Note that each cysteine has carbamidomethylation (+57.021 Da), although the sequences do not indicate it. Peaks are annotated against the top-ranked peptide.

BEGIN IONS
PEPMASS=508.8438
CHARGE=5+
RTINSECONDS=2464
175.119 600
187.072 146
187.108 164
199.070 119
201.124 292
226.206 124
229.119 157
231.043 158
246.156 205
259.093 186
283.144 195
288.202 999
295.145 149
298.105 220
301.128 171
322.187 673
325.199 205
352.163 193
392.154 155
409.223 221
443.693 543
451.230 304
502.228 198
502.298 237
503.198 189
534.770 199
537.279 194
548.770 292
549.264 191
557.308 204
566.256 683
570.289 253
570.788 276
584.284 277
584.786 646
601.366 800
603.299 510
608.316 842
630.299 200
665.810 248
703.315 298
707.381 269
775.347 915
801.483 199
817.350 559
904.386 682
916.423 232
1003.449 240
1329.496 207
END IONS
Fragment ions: y_1 at 175.119 | y_2 at 322.187 | b_3 at 325.199 | y_5++ at 352.163 | y_3 at 451.230 | internal-PRPGE at 537.279 | y_4 at 566.256 | b_11++ at 584.284 | b_6 at 608.316 | b_12++ at 665.810 | y_5 at 703.315 | b_7 at 707.381 | y_6 at 817.350 | y_7 at 916.423
Possible identities:
1) APRPGEVHGEHYFFVNHDEFR (confidence 0.99)
Monoisotopic mass: 2539.1781 Da
Precursor mass error: +1.8 ppm
Explained intensity: 34%
Backbone bonds with an ion: 12 of 20
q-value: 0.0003
Precursor neutral mass: 2539.183 Da
Residues whose order the peaks leave open: A1-R3, P4-E6, H8-H11

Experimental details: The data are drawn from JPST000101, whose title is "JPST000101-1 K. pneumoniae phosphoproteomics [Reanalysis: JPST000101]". Taxon: Klebsiella pneumoniae. Sample conditions: extract: phosphopeptide enrichment. Proteins were digested with trypsin. Instrument of acquisition: TripleTOF 5600.